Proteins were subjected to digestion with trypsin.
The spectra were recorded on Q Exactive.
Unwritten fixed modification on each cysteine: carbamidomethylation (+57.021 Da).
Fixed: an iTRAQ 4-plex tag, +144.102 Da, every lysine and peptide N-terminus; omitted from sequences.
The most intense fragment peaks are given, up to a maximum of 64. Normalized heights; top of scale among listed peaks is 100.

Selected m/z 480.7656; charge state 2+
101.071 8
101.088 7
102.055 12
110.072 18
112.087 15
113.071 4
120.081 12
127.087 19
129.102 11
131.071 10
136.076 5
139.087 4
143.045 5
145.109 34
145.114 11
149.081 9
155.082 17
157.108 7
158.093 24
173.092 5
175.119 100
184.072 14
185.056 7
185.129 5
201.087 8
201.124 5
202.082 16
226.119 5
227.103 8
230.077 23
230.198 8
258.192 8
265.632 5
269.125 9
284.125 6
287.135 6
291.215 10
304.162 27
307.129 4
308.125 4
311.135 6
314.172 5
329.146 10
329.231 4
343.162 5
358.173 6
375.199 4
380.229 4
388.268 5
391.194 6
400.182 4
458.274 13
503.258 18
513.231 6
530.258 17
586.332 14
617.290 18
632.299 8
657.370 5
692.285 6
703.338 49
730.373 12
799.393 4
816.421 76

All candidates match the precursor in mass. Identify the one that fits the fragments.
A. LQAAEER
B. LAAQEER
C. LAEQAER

C. The matched b and y ions number 5 for A, 7 for B and 11 for C.

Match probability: 99%
Explained peaks: 175.119 -> y1+; 703.338 -> y6+; 145.109 -> intact tag; 304.162 -> y2+; 158.093 -> y1-NH3+; 503.258 -> y4+; 112.087 -> imm. R-NH3; 586.332 -> b4+; 458.274 -> b3+; 102.055 -> imm. E; 329.146 -> int AEQ; 101.071 -> imm. Q; 632.299 -> y5+; 230.198 -> a1+; 258.192 -> b1+; 157.108 -> y1-H2O+; 287.135 -> y2-NH3+; 311.135 -> int AEQ-H2O; 358.173 -> y3-NH3+; 657.370 -> b5+; 375.199 -> y3+; 400.182 -> int AEQA; 329.231 -> b2+